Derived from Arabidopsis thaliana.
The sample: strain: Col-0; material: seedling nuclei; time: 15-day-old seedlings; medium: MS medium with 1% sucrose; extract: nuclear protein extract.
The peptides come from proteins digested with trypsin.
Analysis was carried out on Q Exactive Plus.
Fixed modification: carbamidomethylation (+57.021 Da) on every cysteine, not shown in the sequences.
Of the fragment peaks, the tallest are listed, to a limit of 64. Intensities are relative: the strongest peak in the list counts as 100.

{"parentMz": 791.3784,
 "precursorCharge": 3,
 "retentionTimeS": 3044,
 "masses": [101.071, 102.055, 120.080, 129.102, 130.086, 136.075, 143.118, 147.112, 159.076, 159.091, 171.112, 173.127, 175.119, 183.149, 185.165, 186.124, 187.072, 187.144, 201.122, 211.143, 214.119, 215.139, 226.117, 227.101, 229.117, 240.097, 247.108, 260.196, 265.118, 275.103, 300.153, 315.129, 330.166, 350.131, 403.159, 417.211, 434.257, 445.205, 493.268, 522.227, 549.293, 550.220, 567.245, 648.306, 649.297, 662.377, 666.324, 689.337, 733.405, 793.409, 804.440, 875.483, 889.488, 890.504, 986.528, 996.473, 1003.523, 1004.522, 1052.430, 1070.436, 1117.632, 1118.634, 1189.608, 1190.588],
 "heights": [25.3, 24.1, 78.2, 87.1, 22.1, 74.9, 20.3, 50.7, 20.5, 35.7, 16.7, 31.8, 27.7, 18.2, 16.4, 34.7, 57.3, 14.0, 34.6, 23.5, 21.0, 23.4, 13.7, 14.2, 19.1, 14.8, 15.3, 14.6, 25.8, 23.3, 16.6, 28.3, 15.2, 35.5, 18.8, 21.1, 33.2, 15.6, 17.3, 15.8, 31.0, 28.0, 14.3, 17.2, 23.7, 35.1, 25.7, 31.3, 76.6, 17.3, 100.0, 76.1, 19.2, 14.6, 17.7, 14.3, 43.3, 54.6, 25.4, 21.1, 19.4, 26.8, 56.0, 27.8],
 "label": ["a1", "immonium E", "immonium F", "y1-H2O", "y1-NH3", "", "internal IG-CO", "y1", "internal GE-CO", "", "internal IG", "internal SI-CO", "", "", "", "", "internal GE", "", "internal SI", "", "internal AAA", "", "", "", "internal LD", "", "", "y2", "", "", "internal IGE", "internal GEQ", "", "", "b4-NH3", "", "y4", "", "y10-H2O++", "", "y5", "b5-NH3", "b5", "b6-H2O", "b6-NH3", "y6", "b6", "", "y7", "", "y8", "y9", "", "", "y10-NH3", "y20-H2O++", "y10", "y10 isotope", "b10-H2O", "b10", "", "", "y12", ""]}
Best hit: QFSGFVSDDSIGEQAAALDSSLK (very strong, 99%)
PTMs: none; Mass error: -1.9 ppm; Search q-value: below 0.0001; Protein: (thale cress) hypothetical protein (AXX17_At1g17890, A0A178W6J0); Taxon: Arabidopsis thaliana; Measured neutral mass: 2371.113 Da; Residues the ladder does not order: Q1-F5, S7-S10, G12-E13